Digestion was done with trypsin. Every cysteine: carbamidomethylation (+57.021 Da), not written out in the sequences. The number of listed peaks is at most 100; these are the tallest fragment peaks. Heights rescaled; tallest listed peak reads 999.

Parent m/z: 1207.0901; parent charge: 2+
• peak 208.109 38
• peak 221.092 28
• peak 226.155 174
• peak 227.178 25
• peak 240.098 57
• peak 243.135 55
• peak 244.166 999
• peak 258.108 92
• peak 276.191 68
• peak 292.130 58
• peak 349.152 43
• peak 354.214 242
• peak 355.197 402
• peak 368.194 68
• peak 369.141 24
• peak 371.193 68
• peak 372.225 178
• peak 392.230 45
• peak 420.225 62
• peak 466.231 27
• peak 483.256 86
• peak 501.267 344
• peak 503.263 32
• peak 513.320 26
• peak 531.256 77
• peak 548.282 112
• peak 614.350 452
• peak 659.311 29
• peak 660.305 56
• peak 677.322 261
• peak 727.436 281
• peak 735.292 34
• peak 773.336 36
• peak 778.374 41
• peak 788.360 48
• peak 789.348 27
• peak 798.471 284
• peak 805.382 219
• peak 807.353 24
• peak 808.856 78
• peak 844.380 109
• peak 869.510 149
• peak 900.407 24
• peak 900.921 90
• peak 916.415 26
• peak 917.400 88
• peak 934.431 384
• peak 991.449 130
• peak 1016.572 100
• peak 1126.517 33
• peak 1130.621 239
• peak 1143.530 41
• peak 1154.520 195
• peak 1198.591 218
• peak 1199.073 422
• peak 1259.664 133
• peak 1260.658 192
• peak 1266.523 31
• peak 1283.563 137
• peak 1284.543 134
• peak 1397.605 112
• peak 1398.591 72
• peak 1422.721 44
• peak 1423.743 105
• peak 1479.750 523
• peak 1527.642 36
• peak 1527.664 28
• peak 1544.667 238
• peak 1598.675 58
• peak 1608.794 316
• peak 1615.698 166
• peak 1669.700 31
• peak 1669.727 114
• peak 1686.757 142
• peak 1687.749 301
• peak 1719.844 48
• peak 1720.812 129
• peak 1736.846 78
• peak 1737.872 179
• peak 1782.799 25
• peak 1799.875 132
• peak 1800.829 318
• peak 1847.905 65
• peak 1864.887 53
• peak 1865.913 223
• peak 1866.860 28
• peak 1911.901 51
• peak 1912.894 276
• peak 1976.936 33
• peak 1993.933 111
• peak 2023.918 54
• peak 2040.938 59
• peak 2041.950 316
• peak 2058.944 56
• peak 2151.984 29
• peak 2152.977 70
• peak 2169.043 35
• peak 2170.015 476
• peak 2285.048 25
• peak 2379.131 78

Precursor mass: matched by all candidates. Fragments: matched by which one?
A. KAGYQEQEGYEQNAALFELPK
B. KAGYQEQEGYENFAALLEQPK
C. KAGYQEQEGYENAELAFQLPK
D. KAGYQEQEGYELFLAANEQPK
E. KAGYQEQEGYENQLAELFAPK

Answer: B (KAGYQEQEGYENFAALLEQPK).

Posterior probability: 99%
Annotated peaks:
  244.166 y2
  1479.750 y13
  2170.015 b19
  614.350 y5
  355.197 y3-NH3
  934.431 b8
  501.267 y4
  2041.950 b18
  1608.794 y14
  798.471 y7
  727.436 y6
  1912.894 b17
  677.322 b6
  354.214 y3-H2O
  1130.621 y10
  1544.667 b13
  1865.913 y16
  805.382 b7
  1198.591 parent-NH3++
  1154.520 b10
  1260.658 y11 isotope
  372.225 y3
  226.155 y2-H2O
  1615.698 b14
  869.510 y8
  1686.757 b15
  1283.563 b11
  1259.664 y11
  991.449 b9
  548.282 b5
  1397.605 b12
  1993.933 y17
  1016.572 y9
  258.108 internal-QE
  917.400 b8-NH3
  483.256 y4-H2O
  1736.846 y15
  531.256 b5-NH3
  2152.977 b19-NH3
  371.193 internal-LEQ
  1847.905 y16-H2O
  420.225 b4
  1598.675 b14-NH3
  292.130 internal-YQ
  240.098 internal-QE-H2O
  660.305 b6-NH3
  243.135 internal-LE
  2023.918 b18-H2O
  788.360 b7-NH3
  1719.844 y15-NH3
  392.230 a4
  1422.721 y12
  349.152 internal-GYQ
  1527.642 b13-NH3
  1976.936 y17-NH3
  1126.517 a10
  1266.523 b11-NH3
  1669.700 b15-NH3
  659.311 b6-H2O
  2151.984 b19-H2O
  221.092 internal-GY
  916.415 b8-H2O
  2285.048 y20
  1782.799 b16-NH3
  227.178 internal-LL
  900.407 b16++